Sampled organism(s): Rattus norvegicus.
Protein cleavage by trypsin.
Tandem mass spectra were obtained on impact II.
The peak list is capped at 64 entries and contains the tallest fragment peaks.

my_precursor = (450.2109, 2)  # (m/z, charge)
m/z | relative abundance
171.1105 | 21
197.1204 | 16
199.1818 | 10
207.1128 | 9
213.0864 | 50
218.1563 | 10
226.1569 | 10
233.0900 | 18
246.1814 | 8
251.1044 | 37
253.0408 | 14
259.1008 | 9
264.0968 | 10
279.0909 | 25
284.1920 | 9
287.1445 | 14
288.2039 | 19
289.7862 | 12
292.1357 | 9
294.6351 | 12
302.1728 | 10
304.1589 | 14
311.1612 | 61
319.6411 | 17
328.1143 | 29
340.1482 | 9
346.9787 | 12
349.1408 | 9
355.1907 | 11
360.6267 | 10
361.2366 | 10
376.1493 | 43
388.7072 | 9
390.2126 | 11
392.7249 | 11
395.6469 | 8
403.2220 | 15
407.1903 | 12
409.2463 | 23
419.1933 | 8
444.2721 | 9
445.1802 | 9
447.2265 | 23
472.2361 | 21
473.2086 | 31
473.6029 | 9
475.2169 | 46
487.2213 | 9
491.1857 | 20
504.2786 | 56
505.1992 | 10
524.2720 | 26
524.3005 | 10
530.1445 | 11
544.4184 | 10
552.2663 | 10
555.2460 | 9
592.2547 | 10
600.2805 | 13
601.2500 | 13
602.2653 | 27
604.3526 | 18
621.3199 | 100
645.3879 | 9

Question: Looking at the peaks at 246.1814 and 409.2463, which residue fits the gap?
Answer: The interval measures 163.0649 and matches tyrosine (Y), residue mass 163.0633.

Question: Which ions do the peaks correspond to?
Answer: y2 +VK at 246.1814 | y3 +Y at 409.2463 | y4 +D at 524.2720 | y5 +P at 621.3199 | y5^2 at 311.1612 | b3 +YDP at 376.1493 | b4 +D at 491.1857 | a2 at 251.1044 | internal DPD at 328.1143 | internal PDYV at 475.2169

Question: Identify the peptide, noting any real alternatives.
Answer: YDPDYVK (probable, 85%) or something else (unlikely, 15%)

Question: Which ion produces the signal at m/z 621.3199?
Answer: At m/z 621.3199: y5, corresponding to the last 5 residues (PDYVK), charge 1+.

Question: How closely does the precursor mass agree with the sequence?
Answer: Referenced to the computed m/z of 450.2109, the error is 0.0 ppm.